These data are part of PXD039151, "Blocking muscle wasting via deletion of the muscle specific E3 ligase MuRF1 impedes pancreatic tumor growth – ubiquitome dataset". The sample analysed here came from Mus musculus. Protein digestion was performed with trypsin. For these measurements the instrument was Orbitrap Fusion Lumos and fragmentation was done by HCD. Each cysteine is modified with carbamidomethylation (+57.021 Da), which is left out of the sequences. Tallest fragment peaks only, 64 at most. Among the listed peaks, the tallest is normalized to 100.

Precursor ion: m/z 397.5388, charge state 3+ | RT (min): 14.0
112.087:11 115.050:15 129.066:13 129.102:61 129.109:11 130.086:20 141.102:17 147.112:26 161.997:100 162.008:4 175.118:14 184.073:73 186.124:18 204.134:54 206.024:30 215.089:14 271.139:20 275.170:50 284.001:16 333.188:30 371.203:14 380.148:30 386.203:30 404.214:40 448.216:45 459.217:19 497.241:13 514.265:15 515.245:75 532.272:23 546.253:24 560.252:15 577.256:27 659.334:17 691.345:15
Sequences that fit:
1. SK[GG]ESLQEAGK | 0.99
Mods: a diglycine remnant of ubiquitin on K2; Molecular formula: C48H83N15O20; Source protein: Monocarboxylate transporter 1 (Slc16a1, P53986); Taxon: Mus musculus; Stretches of unproven order: S1-E3
What each peak is:
129.10: y1-H2O
130.09: y1-NH3
147.11: y1
186.12: y2-H2O
204.13: y2
275.17: y3
386.20: y4-H2O
404.21: y4
459.22: b3
514.27: y5-H2O
515.25: y5-NH3
532.27: y5
546.25: b4
659.33: b5